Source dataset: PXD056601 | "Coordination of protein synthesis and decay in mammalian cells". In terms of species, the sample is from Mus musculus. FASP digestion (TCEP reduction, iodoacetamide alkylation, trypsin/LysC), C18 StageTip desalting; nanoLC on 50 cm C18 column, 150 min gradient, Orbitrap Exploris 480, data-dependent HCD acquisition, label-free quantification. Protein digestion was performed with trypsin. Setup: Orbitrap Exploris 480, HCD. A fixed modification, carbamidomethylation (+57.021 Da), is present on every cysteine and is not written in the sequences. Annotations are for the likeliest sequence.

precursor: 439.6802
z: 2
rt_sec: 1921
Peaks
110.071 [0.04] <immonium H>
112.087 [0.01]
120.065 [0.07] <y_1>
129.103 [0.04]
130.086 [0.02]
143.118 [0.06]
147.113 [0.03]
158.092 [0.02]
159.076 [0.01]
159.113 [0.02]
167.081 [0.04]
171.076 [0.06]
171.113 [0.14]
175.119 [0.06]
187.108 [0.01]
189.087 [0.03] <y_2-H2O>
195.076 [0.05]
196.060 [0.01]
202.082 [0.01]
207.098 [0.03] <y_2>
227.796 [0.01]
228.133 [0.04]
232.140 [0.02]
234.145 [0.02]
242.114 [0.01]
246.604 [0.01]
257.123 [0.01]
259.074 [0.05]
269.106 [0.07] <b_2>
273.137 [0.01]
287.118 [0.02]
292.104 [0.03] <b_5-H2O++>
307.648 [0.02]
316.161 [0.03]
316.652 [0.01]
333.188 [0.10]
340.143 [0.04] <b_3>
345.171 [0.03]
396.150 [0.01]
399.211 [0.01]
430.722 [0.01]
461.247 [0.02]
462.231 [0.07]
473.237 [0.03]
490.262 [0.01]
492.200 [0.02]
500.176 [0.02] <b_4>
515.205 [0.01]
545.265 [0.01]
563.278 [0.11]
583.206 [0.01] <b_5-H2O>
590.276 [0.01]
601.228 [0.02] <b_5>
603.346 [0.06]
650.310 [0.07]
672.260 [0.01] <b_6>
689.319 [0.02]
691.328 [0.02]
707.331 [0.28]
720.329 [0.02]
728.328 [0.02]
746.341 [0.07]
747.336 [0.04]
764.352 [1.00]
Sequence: MHACTAST
Match probability: 0.90
Close rivals: n/a
Calculated monoisotopic mass: 877.3422 Da; Bond coverage: 6 of 7; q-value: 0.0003; Measured neutral mass: 877.346 Da; Residues the ladder does not order: M1-H2
Probably co-isolated: IGGSTETGR, 2+, precursor 439.22. Ions: b_2 171.11, y_1 175.12, b_3 228.13, y_2 232.14, y_3 333.19, y_4 462.23, y_5 563.28, y_6 650.31, y_7 707.33, y_8 764.35